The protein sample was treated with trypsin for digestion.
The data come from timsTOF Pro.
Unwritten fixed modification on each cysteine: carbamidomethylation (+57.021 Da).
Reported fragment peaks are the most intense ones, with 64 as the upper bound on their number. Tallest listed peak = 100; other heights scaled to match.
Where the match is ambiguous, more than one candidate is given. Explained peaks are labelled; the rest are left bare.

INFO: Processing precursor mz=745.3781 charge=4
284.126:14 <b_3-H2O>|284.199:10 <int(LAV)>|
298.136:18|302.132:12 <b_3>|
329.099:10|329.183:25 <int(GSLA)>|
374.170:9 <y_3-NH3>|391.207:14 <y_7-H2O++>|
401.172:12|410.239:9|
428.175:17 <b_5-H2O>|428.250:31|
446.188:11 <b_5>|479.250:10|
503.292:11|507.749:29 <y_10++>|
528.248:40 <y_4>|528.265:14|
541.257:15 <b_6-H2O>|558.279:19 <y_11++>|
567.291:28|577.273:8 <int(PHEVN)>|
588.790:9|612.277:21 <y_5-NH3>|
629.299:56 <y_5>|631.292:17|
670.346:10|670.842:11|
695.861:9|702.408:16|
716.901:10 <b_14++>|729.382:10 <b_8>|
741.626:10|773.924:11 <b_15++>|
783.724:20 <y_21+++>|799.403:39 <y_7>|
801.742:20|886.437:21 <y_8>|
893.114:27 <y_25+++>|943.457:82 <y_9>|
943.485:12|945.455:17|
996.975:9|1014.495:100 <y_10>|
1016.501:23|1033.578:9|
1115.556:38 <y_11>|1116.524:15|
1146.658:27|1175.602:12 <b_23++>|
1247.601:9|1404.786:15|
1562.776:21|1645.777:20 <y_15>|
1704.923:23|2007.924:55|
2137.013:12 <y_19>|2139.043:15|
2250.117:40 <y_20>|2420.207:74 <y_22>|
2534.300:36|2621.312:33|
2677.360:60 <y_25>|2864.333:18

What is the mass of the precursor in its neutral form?
Neutral mass = 4 × (m/z − 1.00728) = 2977.483 Da.

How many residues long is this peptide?
Length: 28 residues.

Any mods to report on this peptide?
No reportable modification.

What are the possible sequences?
DSVGSLAVIKPHEVNWMTAGSGITHSER
Chance of being right: 0.99

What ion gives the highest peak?
What appears at m/z 1014.495 is y_10, namely the last 10 residues (AGSGITHSER), charge 1+.